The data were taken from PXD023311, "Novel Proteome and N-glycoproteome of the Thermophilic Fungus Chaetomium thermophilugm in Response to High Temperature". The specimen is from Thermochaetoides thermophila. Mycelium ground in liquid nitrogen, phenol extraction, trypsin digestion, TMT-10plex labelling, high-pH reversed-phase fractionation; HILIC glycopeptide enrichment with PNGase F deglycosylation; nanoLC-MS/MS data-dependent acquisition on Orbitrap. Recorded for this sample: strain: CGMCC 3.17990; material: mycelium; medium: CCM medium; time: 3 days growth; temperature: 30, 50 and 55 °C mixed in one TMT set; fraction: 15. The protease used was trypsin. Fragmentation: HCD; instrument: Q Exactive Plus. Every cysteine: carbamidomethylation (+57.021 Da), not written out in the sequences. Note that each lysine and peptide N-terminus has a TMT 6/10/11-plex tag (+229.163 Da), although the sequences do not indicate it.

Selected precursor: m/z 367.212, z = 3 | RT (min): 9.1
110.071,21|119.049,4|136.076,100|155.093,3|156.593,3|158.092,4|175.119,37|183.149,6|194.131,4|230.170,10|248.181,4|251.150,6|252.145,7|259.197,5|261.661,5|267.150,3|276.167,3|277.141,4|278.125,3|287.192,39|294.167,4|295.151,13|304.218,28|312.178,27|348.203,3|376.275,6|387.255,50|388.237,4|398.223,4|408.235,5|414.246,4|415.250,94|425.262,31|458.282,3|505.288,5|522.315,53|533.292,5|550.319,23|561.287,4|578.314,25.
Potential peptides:
1. GQYPLHR 0.99
Mods: only the fixed ones; Elemental formula: C47[13C]4H79N14[15N]O12; Backbone bonds with an ion: 6 of 6; Organism: Chaetomium thermophilum; Neutral mass: 1098.614 Da
Ion assignments: 110.071 -> immonium H; 136.076 -> immonium Y; 156.593 -> y2++; 158.092 -> y1-NH3+; 175.119 -> y1+; 230.170 -> whole tag; 251.150 -> int LH; 259.197 -> a1+; 261.661 -> y4++; 287.192 -> b1+; 294.167 -> y2-H2O+; 295.151 -> y2-NH3+; 312.178 -> y2+; 348.203 -> int PLH; 387.255 -> a2+; 398.223 -> b2-NH3+; 408.235 -> y3-NH3+; 415.250 -> b2+; 425.262 -> y3+; 505.288 -> y4-NH3+; 522.315 -> y4+; 550.319 -> a3+; 561.287 -> b3-NH3+; 578.314 -> b3+